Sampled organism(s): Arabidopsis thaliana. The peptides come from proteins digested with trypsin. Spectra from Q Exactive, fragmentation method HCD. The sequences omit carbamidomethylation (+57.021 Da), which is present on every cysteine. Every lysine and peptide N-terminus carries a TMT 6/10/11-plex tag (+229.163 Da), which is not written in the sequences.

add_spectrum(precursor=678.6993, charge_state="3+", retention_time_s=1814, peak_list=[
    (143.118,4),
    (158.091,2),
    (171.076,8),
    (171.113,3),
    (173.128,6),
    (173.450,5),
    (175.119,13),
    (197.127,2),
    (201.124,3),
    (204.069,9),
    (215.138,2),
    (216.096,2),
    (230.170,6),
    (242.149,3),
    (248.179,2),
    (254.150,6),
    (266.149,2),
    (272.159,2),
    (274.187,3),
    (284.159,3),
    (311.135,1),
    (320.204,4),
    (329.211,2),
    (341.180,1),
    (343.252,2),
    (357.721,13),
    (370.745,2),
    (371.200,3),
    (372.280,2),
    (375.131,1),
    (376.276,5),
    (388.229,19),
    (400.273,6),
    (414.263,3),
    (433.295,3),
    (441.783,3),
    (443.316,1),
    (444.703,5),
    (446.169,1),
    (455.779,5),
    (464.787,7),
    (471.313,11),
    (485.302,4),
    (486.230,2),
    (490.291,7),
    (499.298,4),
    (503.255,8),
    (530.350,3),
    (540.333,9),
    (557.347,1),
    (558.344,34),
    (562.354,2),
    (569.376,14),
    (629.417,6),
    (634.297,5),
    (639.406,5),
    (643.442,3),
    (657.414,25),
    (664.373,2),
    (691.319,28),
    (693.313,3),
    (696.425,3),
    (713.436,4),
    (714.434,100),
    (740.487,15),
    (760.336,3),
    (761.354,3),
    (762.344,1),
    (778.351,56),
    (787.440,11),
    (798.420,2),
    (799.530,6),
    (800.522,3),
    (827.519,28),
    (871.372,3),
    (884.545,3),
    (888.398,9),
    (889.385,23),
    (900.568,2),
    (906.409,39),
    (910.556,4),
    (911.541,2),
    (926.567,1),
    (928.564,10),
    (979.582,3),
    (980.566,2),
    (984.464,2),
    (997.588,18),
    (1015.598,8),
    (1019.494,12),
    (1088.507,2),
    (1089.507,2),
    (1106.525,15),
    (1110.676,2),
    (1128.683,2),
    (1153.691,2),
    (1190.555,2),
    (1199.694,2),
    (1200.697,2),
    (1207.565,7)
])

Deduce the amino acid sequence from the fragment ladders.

From precursor m/z 678.6993 and charge 3+, the neutral mass comes to 2033.076 Da.

The y-ion series, read from the C-terminus, with a start of 19.018 (water plus a proton):
y1 175.119: +156.101 = R
y2 274.187: +99.068 = V
y3 388.229: +114.042 = N
y4 503.255: +115.026 = D
y5 634.297: +131.042 = M
y6 691.319: +57.022 = G
y7 778.351: +87.032 = S
y8 906.409: +128.058 = Q
y9 1019.494: +113.085 = L/I
y10 1106.525: +87.031 = S
y11 1207.565: +101.040 = T
MH+ - last y ion: 826.52 = a gap, left open

In the b series, reading runs from the N-terminus and begins at a proton (1.007):
b2 400.273: +399.266 = a gap that fits A + V, or G + L/I, after taking off the terminal +229.16 (order open)
b3 471.313: +71.040 = A
b4 558.344: +87.031 = S
b5 657.414: +99.070 = V
b6 714.434: +57.020 = G
b7 827.519: +113.085 = L/I
b8 928.564: +101.045 = T
b9 1015.598: +87.034 = S
b10 1128.683: +113.085 = L/I

Partial sequence: [399.266 Da]ASVGLTSLQSGMDNVR. Read L as L or I.

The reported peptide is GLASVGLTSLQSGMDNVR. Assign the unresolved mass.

Gap 399.266 -> [TMT6plex]-GL (399.268)
Its calculated mass is 2033.078 Da, and the precursor gives 2033.076.

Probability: 99%
Peak assignments: {"143.118": "int GL-CO", "158.091": "y1-NH3", "171.113": "int GL", "173.128": "int SL-CO", "175.119": "y1", "197.127": "int LT-H2O", "201.124": "int SL", "215.138": "int LT", "216.096": "int QS", "230.170": "whole tag", "242.149": "int LQ", "254.150": "int LAS-H2O", "272.159": "int LAS", "274.187": "y2", "371.200": "y3-NH3", "372.280": "a2", "388.229": "y3", "400.273": "b2", "443.316": "a3", "444.703": "y8-H2O²⁺", "471.313": "b3", "486.230": "y4-NH3", "503.255": "y4", "530.350": "a4", "540.333": "b4-H2O", "558.344": "b4", "629.417": "a5", "634.297": "y5", "639.406": "b5-H2O", "657.414": "b5", "691.319": "y6", "696.425": "b6-H2O", "714.434": "b6", "760.336": "y7-H2O", "778.351": "y7", "827.519": "b7", "888.398": "y8-H2O", "889.385": "y8-NH3", "900.568": "a8", "906.409": "y8", "910.556": "b8-H2O", "928.564": "b8", "997.588": "b9-H2O", "1015.598": "b9", "1019.494": "y9", "1088.507": "y10-H2O", "1089.507": "y10-NH3", "1106.525": "y10", "1110.676": "b10-H2O", "1128.683": "b10", "1190.555": "y11-NH3", "1207.565": "y11"}